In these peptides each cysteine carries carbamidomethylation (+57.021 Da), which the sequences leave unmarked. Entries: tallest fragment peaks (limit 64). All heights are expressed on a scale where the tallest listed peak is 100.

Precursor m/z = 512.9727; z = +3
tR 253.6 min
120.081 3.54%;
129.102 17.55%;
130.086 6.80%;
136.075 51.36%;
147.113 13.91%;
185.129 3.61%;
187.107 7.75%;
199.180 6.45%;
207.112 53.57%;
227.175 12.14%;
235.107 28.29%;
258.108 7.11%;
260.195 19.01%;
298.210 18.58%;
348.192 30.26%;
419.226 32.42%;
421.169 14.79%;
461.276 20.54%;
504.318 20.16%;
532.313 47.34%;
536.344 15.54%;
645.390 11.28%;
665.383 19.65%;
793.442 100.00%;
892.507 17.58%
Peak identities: 147.113 (y1); 260.195 (y2); 536.344 (y4); 665.383 (y5); 793.442 (y7); 892.507 (y8); 235.107 (b2); 348.192 (b3); 461.276 (b4); 532.313 (b5); 645.390 (b6); 129.102 (y1-H2O); 130.086 (y1-NH3); 207.112 (a2); 504.318 (a5); 185.129 (int. LA); 199.180 (int. LL-CO); 227.175 (int. LL); 258.108 (int. GAE); 298.210 (int. LLA); 421.169 (int. GAEY); 136.075 (Imm-Y)
Likeliest peptide: AYLLAIVGAEYILK
Confidence in the match: 99%
Chemical formula: C75H121N15O19
Precursor mass error: -0.0 ppm
Intensity explained: 92%
Bonds covered: 10 of 13
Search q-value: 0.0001
Protein match: Ubiquinone biosynthesis O-methyltransferase (ubiG, Q88M10)
Residues: 157-170
Organism: Pseudomonas putida

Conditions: The specimen is from Pseudomonas putida KT2440. Conditions of this sample: strain: PaW85 (KT2440 isogenic); material: whole cells; genotype: truA deletion; medium: M9 glucose + casamino acids; time: mid-log phase. Digested with trypsin. The measurements were made on LTQ Orbitrap XL.